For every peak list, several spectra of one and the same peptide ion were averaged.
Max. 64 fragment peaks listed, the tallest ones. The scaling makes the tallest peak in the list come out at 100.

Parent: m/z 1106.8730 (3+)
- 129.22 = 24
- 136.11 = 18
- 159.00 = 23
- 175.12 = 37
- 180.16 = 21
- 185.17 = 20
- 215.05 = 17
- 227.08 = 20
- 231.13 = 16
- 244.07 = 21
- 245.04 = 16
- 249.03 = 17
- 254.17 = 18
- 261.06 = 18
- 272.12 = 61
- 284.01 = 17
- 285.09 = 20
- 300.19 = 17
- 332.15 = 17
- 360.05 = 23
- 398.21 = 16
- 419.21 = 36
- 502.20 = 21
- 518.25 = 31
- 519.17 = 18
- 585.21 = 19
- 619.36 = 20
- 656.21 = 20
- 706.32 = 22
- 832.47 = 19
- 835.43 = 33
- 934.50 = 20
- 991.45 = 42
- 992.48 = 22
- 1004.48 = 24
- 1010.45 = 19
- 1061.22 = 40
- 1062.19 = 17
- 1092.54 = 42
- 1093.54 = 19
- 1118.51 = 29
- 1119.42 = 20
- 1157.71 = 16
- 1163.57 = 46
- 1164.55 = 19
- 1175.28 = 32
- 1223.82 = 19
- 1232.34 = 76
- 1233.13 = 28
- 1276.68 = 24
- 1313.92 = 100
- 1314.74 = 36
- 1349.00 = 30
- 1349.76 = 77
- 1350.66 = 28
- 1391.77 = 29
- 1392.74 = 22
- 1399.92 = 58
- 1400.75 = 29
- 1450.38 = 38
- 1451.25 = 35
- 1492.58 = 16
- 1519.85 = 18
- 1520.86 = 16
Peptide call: SALM[+15.9949]TTAYN[+0.9840]LDNSGETIKDLATGVESTPFVR
Match confidence: 85%
Also possible: SALM[+15.9949]TTAYNLDN[+0.9840]SGETIKDLATGVESTPFVR - 15%
Positional isomers that this scan does not fully resolve.
Mods: oxidation on M4 and deamidation on N9
Explained peaks (best match): 136.11 = imm. Y | 159.00 = b2 | 175.12 = y1 | 244.07 = a3 | 254.17 = b3-H2O | 272.12 = b3 | 419.21 = b4 | 502.20 = b5-H2O | 518.25 = y4 | 619.36 = y5 | 706.32 = y6 | 835.43 = y7 | 934.50 = y8 | 991.45 = y9 | 992.48 = y9 isotope | 1004.48 = y19^2+ | 1061.22 = y20^2+ | 1092.54 = y10 | 1093.54 = y10 isotope | 1118.51 = y21^2+ | 1163.57 = y11 | 1175.28 = y22^2+ | 1223.82 = y23-H2O^2+ | 1232.34 = y23^2+ | 1276.68 = y12 | 1313.92 = y24^2+ | 1349.76 = y25^2+ | 1391.77 = y13 | 1392.74 = y13 isotope | 1399.92 = y26^2+ | 1519.85 = y14 | 1520.86 = y14 isotope

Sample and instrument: The sample comes from Zea mays. Fragmentation | HCD. Low-resolution MS/MS; allow 0.5 m/z on fragment masses.